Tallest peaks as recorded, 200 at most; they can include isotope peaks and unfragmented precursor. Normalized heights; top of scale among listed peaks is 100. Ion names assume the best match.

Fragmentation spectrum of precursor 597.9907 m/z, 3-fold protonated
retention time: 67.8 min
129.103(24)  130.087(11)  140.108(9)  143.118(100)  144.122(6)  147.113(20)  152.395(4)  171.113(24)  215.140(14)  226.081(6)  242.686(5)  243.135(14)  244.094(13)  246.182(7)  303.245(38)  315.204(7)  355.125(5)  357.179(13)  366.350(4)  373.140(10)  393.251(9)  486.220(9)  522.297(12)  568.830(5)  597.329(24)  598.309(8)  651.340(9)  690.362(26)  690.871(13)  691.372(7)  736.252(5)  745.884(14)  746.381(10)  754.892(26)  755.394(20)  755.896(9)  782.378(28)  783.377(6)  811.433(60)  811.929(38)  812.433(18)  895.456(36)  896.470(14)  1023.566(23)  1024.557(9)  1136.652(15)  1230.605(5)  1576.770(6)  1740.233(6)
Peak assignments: 129.103 y1-H2O+ | 130.087 y1-NH3+ | 143.118 a2+ | 144.122 a2+ 13C | 147.113 y1+ | 171.113 b2+ | 215.140 internal-LE-CO | 243.135 internal-LE | 244.094 internal-EN | 246.182 y2+ | 355.125 internal-ENE-H2O | 357.179 internal-LEN | 373.140 internal-ENE | 393.251 y3+ | 486.220 internal-LENE | 522.297 y4+ | 568.830 y9++ | 651.340 y5+ | 690.362 y11++ | 745.884 y12-H2O++ | 746.381 y12-H2O++ 13C | 754.892 y12++ | 755.394 y12++ 13C | 755.896 y12++ 13C2 | 782.378 y6+ | 783.377 y6+ 13C | 811.433 y13++ | 811.929 y13++ 13C | 812.433 y13++ 13C2 | 895.456 y7+ | 1023.566 y8+ | 1136.652 y9+
What it could be:
1. GLLENELKLMEEFVK, 99%
Mods: none; Calculated mass: 1790.9488 Da; Error: +0.8 ppm; Matched intensity: 79%; From protein: LIM and cysteine-rich domains protein 1 (LMCD1, Q9NZU5); Location: 173-187; Taxon: Homo sapiens; Order not shown by the fragments: G1-L2, N5-E6

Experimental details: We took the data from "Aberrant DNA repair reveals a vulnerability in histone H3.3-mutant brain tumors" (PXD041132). Sample: Homo sapiens. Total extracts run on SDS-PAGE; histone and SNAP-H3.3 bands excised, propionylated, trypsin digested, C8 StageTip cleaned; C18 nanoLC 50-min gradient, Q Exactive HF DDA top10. Conditions of this sample: strain: U2OS; material: cells (histone gel bands from total extract). Proteolytic enzyme: trypsin. Acquired on Q Exactive HF with HCD.